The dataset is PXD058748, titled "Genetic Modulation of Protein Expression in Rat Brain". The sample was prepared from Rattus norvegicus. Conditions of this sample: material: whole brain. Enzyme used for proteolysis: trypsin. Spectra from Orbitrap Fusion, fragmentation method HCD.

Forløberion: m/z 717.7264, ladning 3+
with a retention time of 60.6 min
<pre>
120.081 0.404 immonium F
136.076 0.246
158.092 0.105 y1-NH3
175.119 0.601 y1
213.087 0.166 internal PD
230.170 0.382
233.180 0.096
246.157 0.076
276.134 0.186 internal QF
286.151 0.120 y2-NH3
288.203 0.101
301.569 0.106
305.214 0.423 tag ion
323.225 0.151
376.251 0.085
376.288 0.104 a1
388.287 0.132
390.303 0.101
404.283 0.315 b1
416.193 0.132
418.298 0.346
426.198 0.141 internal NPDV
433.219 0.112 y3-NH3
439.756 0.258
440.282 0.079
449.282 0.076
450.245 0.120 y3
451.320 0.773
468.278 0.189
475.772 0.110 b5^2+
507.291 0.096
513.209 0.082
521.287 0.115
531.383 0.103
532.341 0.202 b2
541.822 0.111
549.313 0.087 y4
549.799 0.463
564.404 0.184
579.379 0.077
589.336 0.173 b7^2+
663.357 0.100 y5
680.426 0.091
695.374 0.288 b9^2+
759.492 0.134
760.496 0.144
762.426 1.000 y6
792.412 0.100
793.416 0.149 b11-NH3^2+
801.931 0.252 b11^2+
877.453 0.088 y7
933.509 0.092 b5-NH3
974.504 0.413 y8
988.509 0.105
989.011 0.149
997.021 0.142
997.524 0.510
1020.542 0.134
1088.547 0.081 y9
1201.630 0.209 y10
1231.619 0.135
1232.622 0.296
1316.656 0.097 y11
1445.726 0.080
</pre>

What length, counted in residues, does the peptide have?
Length: 15 residues.

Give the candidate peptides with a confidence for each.
(tmtpro)-VQFRDLNPDVNVFQR
Assignment confidence: 99%